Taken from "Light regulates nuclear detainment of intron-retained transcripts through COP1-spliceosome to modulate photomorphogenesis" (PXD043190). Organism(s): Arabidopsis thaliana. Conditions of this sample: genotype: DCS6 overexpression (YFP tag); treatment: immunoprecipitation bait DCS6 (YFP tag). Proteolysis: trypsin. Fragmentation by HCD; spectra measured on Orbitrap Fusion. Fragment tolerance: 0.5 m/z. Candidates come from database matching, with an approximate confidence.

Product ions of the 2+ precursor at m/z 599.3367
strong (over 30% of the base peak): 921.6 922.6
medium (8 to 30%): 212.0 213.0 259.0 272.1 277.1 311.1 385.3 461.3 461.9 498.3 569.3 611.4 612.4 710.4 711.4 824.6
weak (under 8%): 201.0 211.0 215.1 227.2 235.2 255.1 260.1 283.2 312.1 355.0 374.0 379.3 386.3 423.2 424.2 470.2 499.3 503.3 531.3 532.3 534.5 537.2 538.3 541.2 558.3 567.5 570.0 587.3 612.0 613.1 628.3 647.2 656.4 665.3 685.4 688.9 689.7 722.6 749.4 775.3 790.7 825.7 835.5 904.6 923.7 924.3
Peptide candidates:
1. EM(+15.99)PNVLILPR | 0.99
Mods: oxidation on M2 | Theoretical neutral mass: 1196.6587 Da | Cleavages seen: 7 of 9 | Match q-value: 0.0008 | Neutral mass: 1196.659 Da | Stretches of unproven order: E1-M2, P9-R10
Interpreted peaks:
| m/z | ion |
|---|---|
| 272.1 | y2+ |
| 385.3 | y3+ |
| 498.3 | y4+ |
| 611.4 | y5+ |
| 710.4 | y6+ |
| 824.6 | y7+ |
| 921.6 | y8+ |
| 461.3 | y8++ |
| 277.1 | b2+ |
| 587.3 | b5+ |
| 904.6 | y8-NH3+ |
| 259.0 | b2-H2O+ |
| 470.2 | b4-H2O+ |
| 569.3 | b5-H2O+ |
| 386.3 | y3+ isotope |
| 499.3 | y4+ isotope |
| 825.7 | y7+ isotope |
| 922.6 | y8+ isotope |